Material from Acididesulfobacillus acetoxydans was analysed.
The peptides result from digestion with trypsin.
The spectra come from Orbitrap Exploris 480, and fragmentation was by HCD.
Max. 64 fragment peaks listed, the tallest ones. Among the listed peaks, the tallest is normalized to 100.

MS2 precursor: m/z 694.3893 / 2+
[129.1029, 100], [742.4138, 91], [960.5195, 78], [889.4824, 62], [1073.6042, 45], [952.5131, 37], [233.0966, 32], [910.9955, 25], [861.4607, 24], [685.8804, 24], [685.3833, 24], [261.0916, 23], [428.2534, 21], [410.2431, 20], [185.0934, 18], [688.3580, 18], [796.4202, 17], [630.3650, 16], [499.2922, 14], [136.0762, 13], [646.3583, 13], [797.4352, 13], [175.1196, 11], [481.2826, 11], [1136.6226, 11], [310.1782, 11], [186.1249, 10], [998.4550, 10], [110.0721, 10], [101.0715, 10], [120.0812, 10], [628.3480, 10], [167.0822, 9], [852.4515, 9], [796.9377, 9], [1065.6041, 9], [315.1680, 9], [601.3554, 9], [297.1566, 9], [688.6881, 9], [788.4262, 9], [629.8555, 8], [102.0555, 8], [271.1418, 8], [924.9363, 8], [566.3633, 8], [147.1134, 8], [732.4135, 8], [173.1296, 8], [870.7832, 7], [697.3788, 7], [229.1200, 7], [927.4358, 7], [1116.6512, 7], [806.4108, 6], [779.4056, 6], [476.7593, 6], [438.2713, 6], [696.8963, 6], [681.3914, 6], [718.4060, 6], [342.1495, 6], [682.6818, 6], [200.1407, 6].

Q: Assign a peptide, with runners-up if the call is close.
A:
- EGKLAFPEELVR, probability 99%

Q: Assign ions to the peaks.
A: y1 +R (175.1196), y6 (742.4138), y7 +F (889.4824), y8 +A (960.5195), y9 +L (1073.6042), y10++ +K (601.3554), b3 +EGK (315.1680), b4 +L (428.2534), b5 +A (499.2922), b6 +F (646.3583), b3-H2O (297.1566), b4-H2O (410.2431), b5-H2O (481.2826), b6-H2O (628.3480), a1 (102.0555), prec-H2O++ (685.3833), GK internal (186.1249), F immonium (120.0812), prec-H2O++ M+1 (685.8804)

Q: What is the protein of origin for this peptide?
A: 4Fe-4S ferredoxin-type, iron-sulphur binding domain protein (DEACI_0458, A0A8S0W6G6), residues 261 to 272.

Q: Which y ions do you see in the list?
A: y1, y6, y7, y8, y9 and y10.

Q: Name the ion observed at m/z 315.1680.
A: At m/z 315.1680 the ion is b3, which denotes the first 3 residues (EGK), charge 1+.